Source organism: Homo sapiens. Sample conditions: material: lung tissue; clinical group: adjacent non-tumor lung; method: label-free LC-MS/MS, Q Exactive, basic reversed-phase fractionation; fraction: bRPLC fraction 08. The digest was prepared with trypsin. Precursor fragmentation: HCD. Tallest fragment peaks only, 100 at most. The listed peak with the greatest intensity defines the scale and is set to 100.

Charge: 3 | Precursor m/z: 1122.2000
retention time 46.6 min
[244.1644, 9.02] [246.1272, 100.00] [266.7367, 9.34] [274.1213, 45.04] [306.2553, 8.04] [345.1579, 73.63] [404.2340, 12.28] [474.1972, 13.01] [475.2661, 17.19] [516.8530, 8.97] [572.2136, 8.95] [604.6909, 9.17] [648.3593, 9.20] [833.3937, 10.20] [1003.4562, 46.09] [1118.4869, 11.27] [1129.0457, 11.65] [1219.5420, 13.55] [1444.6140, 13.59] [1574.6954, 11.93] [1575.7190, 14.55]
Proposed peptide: C(cam)LAENAGDVAFVKDVTVLQN(deam)TDGNNNEAWAK (confidence 45%); alternatively C(cam)LAENAGDVAFVKDVTVLQNTDGNNNEAWAK selected as M+1 (confidence 20%); alternatively C(cam)LAENAGDVAFVKDVTVLQ(deam)NTDGNNNEAWAK (confidence 15%); alternatively C(cam)LAEN(deam)AGDVAFVKDVTVLQNTDGNNNEAWAK (confidence 10%)
Protein match: Lactotransferrin (LTF, P02788)
Species: Homo sapiens
Neutral mass: 3363.578 Da
Peak annotations for the leading candidate: {"a2+": 246.1272, "b2+": 274.1213, "b3+": 345.1579, "y3+": 404.2340, "b4+": 474.1972, "y4+": 475.2661, "y9+": 1003.4562, "y10+": 1118.4869, "y11+": 1219.5420, "y13-H2O+": 1444.6140, "y14+": 1575.7190}